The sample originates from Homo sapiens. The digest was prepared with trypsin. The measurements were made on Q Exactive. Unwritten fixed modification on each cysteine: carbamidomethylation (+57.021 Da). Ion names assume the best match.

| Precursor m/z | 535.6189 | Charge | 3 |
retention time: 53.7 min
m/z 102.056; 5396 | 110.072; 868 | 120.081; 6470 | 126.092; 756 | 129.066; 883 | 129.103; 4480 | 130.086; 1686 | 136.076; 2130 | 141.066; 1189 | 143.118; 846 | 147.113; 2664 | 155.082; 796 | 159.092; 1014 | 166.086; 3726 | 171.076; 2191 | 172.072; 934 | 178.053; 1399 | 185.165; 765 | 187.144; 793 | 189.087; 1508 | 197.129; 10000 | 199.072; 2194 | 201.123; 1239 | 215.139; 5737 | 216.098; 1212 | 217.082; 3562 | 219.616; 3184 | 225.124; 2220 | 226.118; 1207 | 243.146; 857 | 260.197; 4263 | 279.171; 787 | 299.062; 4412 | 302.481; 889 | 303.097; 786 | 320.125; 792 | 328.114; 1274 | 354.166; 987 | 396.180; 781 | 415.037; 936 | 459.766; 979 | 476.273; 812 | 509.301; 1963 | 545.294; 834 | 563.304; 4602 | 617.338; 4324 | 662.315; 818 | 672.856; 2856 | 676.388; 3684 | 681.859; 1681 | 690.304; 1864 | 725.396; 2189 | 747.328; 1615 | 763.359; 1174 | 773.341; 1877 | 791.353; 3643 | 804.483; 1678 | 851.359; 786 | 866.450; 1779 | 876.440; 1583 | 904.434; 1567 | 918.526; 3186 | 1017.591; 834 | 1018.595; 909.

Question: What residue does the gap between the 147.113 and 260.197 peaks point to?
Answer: Taking the difference yields 113.084, in agreement with leucine or isoleucine (L/I), residue mass 113.084.

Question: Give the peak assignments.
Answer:
  147.113 y1 +K
  260.197 y2 +L
  476.273 y4 +SE
  563.304 y5 +S
  676.388 y6 +L
  804.483 y7 +K
  918.526 y8 +N
  459.766 y8^2+
  1017.591 y9 +V
  509.301 y9^2+
  617.338 y11^2+ +SE
  681.859 y12^2+ +E
  129.103 y1-18
  130.086 y1-17
  545.294 y5-18
  672.856 y12-18^2+
  225.124 b2-18
  354.166 b3-18
  102.056 a1
  215.139 a2
  1018.595 y9 13C

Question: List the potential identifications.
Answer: ELESEVNKLSSELK, almost certain